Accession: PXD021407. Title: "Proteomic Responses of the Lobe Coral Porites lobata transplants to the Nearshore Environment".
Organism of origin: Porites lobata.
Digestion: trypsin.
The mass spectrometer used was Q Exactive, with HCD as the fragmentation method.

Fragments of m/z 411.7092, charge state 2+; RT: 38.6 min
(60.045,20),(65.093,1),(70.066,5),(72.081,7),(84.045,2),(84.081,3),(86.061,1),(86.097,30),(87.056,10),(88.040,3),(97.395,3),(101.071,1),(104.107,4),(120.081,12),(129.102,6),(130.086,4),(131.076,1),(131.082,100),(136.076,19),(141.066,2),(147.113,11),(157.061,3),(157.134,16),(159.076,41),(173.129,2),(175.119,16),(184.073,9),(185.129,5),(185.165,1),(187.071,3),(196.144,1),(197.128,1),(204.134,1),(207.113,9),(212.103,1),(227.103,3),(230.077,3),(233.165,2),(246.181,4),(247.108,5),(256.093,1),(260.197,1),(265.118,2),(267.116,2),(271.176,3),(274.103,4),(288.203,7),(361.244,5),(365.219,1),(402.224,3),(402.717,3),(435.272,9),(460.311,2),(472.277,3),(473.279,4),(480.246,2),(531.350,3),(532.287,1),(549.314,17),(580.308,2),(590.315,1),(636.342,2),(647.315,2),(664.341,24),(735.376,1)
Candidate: SADNFLR
P(correct): 99%
Modified residues: none
Precursor error: +0.8 ppm
Explained intensity: 65%
Backbone bonds with an ion: 6 of 6
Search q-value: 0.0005
Source protein: Uncharacterized protein (PLOB_00033580, A0ABN8NZN7)
Residues: 680-686
Neutral mass: 821.404 Da
Order taken from the database: none
Peak labels: {"a(1)": 60.045, "imm(L/I)": 86.097, "imm(N)": 87.056, "imm(D)": 88.040, "imm(F)": 120.081, "a(2)": 131.082, "b(2)-H2O": 141.066, "b(2)": 159.076, "y(1)": 175.119, "internal AD": 187.071, "internal DN": 230.077, "b(3)-H2O": 256.093, "y(2)-NH3": 271.176, "b(3)": 274.103, "y(2)": 288.203, "y(3)": 435.272, "y(4)-NH3": 532.287, "y(4)": 549.314, "y(5)-NH3": 647.315, "y(5)": 664.341, "y(6)": 735.376}